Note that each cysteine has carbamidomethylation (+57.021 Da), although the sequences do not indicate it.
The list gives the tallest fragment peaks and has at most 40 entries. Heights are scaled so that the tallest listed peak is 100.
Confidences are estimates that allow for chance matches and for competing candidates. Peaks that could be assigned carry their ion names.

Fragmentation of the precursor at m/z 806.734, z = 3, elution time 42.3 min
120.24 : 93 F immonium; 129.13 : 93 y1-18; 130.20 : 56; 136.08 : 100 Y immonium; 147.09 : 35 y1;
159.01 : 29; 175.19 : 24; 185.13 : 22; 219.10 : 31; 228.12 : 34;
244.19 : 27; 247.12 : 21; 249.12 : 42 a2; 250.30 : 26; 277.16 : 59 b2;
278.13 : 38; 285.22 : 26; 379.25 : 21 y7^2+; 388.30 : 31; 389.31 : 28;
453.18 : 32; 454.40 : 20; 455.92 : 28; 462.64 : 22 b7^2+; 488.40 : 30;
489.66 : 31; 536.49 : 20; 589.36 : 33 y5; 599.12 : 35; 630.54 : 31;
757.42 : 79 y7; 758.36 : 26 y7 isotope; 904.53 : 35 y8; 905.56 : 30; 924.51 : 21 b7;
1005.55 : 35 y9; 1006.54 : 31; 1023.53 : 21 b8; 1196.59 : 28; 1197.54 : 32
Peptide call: FENYKNQVLNYTFPAHFTGK (highly likely, 90%)
Modifications: none
Formula: C114H160N28O31
Monoisotopic mass: 2417.1804 Da
Intensity explained: 49%
Neutral mass: 2417.180 Da

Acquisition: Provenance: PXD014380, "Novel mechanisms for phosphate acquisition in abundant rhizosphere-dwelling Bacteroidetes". The sample material stems from Flavobacterium sp. 316. The study asks how rhizosphere Flavobacterium acquire phosphorus. The model strain Flavobacterium johnsoniae DSM2064 was grown in triplicate cultures in minimal medium with replete or deplete phosphate, and proteins were analysed by label-free shotgun proteomics. Experimental condition: strain: DSM2064 (UW101); treatment: phosphate replete; dose: 1.4 mM KH2PO4; medium: Minimal A medium with glucose. Proteins were proteolysed with trypsin. The instrument was Orbitrap Fusion ETD. Fragment tolerance: 0.5 m/z.